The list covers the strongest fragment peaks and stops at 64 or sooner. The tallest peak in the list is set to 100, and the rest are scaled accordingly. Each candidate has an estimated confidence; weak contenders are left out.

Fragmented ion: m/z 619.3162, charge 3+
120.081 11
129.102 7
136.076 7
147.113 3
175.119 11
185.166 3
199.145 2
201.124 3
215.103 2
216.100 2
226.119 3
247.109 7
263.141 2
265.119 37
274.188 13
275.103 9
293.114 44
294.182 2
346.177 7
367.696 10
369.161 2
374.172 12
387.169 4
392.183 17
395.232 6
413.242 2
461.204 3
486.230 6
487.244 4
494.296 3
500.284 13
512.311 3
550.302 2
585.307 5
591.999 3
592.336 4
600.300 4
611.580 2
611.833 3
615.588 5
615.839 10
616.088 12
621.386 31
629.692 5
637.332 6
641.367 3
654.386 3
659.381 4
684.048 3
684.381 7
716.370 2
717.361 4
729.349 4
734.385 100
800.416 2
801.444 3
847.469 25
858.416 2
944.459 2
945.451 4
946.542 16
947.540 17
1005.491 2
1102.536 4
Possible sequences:
  (+26)-VTC(cam)VVVDISQNDPEVR (0.40)
Assigned peaks: y1 at 175.12 | a2 at 199.15 | y2 at 274.19 | b3-H2O at 369.16 | b3 at 387.17 | b4 at 486.23 | y4 at 500.28 | b5 at 585.31 | b6 at 684.38 | y6 at 729.35 | y8 at 944.46

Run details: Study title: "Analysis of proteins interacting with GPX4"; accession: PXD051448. The material is from Homo sapiens. Conditions of this sample: strain: HEK293T; material: cell lysate; genotype: overexpression of Flag-GPX4; extract: anti-Flag immunoprecipitation. Digestion protease: trypsin. Run on LTQ Orbitrap, fragmented with HCD.